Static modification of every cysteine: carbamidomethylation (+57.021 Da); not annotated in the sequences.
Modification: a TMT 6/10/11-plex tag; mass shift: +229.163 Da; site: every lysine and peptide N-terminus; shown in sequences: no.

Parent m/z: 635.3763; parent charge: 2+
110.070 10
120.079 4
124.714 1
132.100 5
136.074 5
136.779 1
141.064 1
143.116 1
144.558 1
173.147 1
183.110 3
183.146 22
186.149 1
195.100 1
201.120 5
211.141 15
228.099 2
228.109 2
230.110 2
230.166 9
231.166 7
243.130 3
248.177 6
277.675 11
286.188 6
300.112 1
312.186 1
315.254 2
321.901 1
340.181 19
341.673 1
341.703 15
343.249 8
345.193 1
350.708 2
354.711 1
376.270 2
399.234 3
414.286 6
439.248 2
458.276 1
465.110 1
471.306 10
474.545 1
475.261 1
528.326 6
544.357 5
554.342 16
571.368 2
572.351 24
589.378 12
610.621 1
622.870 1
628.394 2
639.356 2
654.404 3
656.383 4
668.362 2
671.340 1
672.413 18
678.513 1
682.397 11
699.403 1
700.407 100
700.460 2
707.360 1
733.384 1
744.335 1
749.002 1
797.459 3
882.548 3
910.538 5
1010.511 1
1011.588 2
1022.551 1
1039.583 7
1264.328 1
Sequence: LAGTQPLEVL (99%)
Precursor error: -12.8 ppm | Bonds covered: 9 of 9 | Observed mass: 1268.738 Da | Peptide ends: one end was not made by the enzyme | Order not fixed by the main ion series: none
Annotated peaks: b5 at 700.407, b4 at 572.351, int PL-CO at 183.146, int PLE at 340.181, a5 at 672.413, b4-H2O at 554.342, int PL at 211.141, b5-H2O at 682.397, b3 at 471.306, whole tag at 230.166, b1 at 343.249, b8 at 1039.583, y2 at 231.166, b2 at 414.286, b7 at 910.538, y1 at 132.100, a4 at 544.357, a7 at 882.548, b6 at 797.459, int LE at 243.130, a8 at 1011.588, int PLEV at 439.248, a1 at 315.254, int TQ at 230.110, b8-NH3 at 1022.551

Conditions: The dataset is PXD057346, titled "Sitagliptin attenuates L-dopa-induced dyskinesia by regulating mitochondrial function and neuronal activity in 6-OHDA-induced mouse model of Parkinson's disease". Sample from Mus musculus. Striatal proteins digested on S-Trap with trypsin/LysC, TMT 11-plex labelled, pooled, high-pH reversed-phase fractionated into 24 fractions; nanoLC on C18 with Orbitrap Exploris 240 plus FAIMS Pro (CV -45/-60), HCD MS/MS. Sample details: run type: fraction series; material: striatum; mixed conditions: vehicle + L-dopa and sitagliptin + L-dopa; fraction: fraction 05. Peptides were generated by digestion with trypsin. Run on Orbitrap Exploris 240, fragmented with HCD.